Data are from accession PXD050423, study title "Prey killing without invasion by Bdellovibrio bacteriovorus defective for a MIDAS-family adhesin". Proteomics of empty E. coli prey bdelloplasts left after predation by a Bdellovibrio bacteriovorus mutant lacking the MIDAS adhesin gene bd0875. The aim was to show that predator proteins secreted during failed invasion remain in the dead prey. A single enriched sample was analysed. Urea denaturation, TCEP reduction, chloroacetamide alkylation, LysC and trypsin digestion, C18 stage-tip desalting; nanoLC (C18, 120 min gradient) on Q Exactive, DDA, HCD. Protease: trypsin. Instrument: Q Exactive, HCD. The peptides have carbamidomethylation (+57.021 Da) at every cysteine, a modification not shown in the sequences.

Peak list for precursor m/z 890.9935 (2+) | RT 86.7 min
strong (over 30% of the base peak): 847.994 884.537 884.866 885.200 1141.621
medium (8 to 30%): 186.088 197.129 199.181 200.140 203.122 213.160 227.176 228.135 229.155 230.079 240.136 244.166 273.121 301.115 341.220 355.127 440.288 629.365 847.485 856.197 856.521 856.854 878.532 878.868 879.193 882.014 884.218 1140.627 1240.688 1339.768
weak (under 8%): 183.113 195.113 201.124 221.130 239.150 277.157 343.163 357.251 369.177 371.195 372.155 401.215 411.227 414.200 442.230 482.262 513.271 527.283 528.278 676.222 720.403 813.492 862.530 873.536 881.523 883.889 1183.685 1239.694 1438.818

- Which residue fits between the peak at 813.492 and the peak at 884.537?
  It works out to 71.045, which fits alanine (A) (residue mass 71.037).

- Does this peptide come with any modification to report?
  None to report.

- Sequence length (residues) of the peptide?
  Its length is 18 residues.

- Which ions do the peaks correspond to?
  [(199.18, "a2"), (227.18, "b2"), (229.16, "y2"), (357.25, "y3"), (527.28, "b5"), (629.37, "y6"), (720.40, "y15++"), (813.49, "y8"), (884.54, "y9"), (1183.69, "y12")]

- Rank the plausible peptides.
  #1 LLDNAAADLAAISGQKPL (0.99)